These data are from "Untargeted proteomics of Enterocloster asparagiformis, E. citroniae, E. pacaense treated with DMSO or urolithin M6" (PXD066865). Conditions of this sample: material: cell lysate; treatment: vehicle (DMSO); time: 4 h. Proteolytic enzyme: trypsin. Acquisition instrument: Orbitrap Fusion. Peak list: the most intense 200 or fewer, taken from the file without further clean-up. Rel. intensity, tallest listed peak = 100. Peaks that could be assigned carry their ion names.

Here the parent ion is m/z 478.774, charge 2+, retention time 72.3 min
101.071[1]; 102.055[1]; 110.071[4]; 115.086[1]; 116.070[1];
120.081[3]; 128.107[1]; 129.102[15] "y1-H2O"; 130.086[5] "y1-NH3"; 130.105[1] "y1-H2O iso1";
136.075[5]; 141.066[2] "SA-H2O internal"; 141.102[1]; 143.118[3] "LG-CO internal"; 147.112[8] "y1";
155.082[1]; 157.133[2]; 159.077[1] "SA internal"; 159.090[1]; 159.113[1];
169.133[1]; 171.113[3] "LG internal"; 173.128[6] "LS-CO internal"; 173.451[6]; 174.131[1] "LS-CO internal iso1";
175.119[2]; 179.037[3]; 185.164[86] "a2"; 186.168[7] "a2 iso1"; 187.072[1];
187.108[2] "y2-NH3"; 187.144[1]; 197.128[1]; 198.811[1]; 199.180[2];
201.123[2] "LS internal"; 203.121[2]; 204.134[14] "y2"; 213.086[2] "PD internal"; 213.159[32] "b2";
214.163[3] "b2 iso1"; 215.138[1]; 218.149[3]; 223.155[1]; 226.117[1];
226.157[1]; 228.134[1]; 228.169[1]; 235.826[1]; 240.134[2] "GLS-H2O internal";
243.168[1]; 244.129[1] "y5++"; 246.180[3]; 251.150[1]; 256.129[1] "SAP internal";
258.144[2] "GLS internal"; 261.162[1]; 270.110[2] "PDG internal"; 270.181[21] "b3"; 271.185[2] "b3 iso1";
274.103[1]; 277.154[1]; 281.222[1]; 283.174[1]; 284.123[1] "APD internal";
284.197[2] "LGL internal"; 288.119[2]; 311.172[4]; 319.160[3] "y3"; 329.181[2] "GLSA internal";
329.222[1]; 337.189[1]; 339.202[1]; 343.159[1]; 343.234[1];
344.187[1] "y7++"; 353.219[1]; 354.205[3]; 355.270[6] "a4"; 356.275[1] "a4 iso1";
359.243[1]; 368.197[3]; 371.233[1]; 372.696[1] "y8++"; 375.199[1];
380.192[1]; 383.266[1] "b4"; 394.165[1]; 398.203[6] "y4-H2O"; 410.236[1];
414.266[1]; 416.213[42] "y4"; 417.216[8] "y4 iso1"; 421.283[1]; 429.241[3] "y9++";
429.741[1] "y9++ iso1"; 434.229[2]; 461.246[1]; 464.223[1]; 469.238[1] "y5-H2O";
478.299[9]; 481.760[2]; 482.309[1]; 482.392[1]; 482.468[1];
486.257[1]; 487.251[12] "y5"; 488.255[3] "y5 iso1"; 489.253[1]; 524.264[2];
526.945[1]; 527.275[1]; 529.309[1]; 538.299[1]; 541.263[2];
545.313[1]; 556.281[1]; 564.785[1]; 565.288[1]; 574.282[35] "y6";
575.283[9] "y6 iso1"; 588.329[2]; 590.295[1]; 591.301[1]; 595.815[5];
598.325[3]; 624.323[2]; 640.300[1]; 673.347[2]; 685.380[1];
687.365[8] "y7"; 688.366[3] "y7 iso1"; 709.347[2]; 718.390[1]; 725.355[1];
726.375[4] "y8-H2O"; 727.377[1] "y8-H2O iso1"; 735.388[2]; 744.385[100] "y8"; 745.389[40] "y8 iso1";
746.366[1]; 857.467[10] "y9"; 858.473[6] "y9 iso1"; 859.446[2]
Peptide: VLGLSAPDGK
Chance of being right: 99%
Alternatives: none
Modified residues: none | Chemical formula: C42H73N11O14 | Theoretical neutral mass: 955.5338 Da | Bond coverage: 9 of 9 | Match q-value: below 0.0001 | From protein: Beta-eliminating lyase (CLOSTASPAR_04314, C0D4W8) | Organism: [Clostridium] asparagiforme | Precursor neutral mass: 955.533 Da